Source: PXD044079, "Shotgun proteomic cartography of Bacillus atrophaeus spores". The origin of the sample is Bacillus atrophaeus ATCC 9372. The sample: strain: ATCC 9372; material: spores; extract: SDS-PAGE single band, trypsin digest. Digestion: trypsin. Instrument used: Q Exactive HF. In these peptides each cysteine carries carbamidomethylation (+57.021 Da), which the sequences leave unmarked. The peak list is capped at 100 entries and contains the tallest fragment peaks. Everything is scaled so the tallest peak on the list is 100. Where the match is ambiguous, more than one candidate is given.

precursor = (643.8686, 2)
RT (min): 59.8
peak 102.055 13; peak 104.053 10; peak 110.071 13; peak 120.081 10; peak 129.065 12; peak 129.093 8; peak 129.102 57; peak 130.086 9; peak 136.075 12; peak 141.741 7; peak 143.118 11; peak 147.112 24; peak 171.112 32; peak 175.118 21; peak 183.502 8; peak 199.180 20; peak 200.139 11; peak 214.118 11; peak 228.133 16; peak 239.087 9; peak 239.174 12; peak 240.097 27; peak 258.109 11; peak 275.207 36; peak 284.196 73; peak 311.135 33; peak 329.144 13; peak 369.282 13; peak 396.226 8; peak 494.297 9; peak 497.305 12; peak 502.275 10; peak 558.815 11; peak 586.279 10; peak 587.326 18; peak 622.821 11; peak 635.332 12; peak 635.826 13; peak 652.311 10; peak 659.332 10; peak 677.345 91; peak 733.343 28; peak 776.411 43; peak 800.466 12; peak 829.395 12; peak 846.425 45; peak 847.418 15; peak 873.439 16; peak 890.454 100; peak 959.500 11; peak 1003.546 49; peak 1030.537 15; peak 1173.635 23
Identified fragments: 147.112 [y1], 275.207 [y2], 677.345 [y6], 776.411 [y7], 890.454 [y8], 1003.546 [y9], 502.275 [y9^2+], 558.815 [y10^2+], 1173.635 [y11], 587.326 [y11^2+], 171.112 [b2], 284.196 [b3], 129.102 [y1-H2O], 130.086 [y1-NH3], 659.332 [y6-H2O], 494.297 [b5-NH3], 143.118 [a2], 200.139 [int LN-CO], 214.118 [int NV], 228.133 [int LN], 102.055 [imm E]
Plausible peptides:
  IGLLNVGTEDKK - confident
Chemical formula: C56H99N15O19 | Cleavages seen: 8 of 11 | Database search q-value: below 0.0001 | From protein: Phosphate acyltransferase (plsX, A0ABM5LW59) | Position in protein: 173-184 | Order not fixed by the main ion series: G7-D10